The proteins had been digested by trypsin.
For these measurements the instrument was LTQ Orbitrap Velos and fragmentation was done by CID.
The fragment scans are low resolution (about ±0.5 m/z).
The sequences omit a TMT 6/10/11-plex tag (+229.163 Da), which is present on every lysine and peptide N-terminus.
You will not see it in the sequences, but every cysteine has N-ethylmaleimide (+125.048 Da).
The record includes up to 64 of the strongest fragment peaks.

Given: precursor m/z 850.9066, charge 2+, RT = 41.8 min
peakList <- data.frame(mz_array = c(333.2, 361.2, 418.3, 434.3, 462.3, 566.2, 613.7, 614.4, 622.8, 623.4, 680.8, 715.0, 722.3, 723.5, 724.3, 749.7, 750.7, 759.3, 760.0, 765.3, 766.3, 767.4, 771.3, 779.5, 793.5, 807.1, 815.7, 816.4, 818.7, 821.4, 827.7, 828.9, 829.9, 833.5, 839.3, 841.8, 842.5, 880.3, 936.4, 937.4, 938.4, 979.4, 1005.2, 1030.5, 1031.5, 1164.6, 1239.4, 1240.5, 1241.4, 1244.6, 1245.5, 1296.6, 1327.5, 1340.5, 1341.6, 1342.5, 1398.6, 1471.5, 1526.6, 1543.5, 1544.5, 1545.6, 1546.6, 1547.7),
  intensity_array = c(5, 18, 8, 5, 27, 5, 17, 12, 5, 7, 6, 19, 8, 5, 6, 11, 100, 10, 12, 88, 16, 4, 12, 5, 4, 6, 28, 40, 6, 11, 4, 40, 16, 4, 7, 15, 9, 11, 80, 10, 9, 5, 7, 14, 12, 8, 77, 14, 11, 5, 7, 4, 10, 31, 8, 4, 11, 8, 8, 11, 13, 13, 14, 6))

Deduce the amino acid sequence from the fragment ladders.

The precursor's neutral mass is 1699.799 Da, given m/z 850.9066 and charge 2+.

y series, C-terminal residue first, counted from water plus a proton (19.018):
y? 765.3: +746.3 = a gap, left open
y? 880.3: +115.0 = D
y? 979.4: +99.1 = V
y? 1239.4: +260.0 = a gap (could be E + M, or F + L/I, or L/I + M(+15.99), or P + Y, in either order)
y? 1340.5: +101.1 = T
Subtract the last y ion from the whole peptide (MH+): 360.3 = M with the terminal +229.16

b series read N-terminus first; origin at a proton (1.007):
b1 361.2: +360.2 = M with the terminal +229.16
b2 462.3: +101.1 = T
b4 722.3: +260.0 = a gap (could be E + M, or F + L/I, or L/I + M(+15.99), or P + Y, in either order)
b5 821.4: +99.1 = V
b6 936.4: +115.0 = D
b7 1164.6: +228.2 = C(+125.05)
b8 1327.5: +162.9 = Y
b9 1398.6: +71.1 = A
b10 1526.6: +128.0 = Q
Going from the last b ion to the whole peptide (MH+ minus water): 156.2 = R

These steps get as far as MT[260.0 Da]VDCYAQR, leaving the gaps open.

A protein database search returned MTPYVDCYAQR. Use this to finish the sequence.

The gap of 260.0 is PY, calculated 260.116.
Total: 1699.790 Da calculated, 1699.799 Da from the precursor.

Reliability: near certain
Interpreted peaks: 333.2 -> a1, 361.2 -> b1, 434.3 -> a2, 462.3 -> b2, 722.3 -> b4, 765.3 -> y5, 766.3 -> y5 13C, 793.5 -> a5, 821.4 -> b5, 841.8 -> prec-18^2+, 880.3 -> y6, 936.4 -> b6, 937.4 -> b6 13C, 979.4 -> y7, 1164.6 -> b7, 1239.4 -> y9, 1240.5 -> y9 13C, 1327.5 -> b8, 1340.5 -> y10, 1341.6 -> y10 13C, 1398.6 -> b9, 1526.6 -> b10